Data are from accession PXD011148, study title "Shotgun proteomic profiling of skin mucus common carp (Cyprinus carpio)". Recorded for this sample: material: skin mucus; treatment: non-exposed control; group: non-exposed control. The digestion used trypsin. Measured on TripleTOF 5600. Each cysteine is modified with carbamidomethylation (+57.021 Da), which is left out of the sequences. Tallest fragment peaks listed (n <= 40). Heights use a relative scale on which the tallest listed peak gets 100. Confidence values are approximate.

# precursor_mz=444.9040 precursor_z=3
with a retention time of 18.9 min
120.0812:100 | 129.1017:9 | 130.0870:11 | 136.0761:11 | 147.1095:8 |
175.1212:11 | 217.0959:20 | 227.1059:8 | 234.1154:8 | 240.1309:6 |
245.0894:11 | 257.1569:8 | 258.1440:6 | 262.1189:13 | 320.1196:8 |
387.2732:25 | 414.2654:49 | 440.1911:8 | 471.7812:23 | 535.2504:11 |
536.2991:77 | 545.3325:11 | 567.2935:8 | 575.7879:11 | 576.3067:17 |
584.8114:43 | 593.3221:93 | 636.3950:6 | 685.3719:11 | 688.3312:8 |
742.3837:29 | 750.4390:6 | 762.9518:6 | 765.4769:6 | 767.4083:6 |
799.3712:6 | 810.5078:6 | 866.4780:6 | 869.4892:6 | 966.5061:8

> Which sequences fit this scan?
FNEDGRQVIVR
Posterior probability: 99%

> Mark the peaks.
120.08 imm F, 175.12 y1, 245.09 b2-NH3, 262.12 b2, 387.27 y3, 414.27 y7++, 471.78 y8++, 536.30 y9++, 584.81 y10-NH3++, 593.32 y10++, 810.51 y7-NH3

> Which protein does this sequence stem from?
Galectin (lgals3b, A0A8C2CKZ7), residues 170 to 180.